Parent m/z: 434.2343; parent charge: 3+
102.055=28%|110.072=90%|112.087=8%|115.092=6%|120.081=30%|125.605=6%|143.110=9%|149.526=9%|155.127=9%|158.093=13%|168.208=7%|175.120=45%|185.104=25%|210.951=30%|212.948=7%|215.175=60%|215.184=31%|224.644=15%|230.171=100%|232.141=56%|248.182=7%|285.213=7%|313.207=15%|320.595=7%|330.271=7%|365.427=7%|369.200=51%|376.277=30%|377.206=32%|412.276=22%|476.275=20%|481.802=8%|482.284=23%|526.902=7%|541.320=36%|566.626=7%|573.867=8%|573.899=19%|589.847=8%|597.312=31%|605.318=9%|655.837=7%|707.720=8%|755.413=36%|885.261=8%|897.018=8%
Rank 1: (tmt)-M(ox)VEVDLHGR - 0.99
Modifications: a TMT 6/10/11-plex tag on the N-terminus and oxidation on M1 | Mass error: +0.2 ppm | Bond coverage: 8 of 8 | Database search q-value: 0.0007 | Protein: Peregrin (BRPF1, P55201) | Residues: 98-106 | Neutral mass: 1299.681 Da | Order not shown by the fragments: none
Annotation:
mz,ion
230.17,tag ion
110.07,immonium H
232.14,y2
369.20,y3
175.12,y1
541.32,b3-CH4SO
755.41,b5-CH4SO
377.21,b1
597.31,y5
102.06,immonium E
185.10,y3++
482.28,y4
412.28,b2-CH4SO
476.28,b2
158.09,y1-NH3
605.32,b3
112.09,immonium R-NH3

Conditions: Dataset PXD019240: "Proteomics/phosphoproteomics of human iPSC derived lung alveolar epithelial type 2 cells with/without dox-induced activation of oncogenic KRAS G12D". Organism of origin: Homo sapiens. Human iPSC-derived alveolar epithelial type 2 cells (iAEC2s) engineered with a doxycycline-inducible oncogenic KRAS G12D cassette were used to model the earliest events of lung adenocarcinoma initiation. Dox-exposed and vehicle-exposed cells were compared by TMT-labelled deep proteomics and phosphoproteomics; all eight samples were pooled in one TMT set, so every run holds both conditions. Sample details: strain: iPSC line with NKX2-1 GFP and SFTPC tdTomato reporters; material: iPSC-derived alveolar epithelial type 2 cells; genotype: doxycycline-inducible KRAS G12D in AAVS1; extract: whole proteome; tmt mix: doxycycline vs vehicle. Protease for the digest: trypsin. The mass spectrometer used for acquisition was Q Exactive HF-X. The software merged each recognised isotope cluster into one peak at charge 1.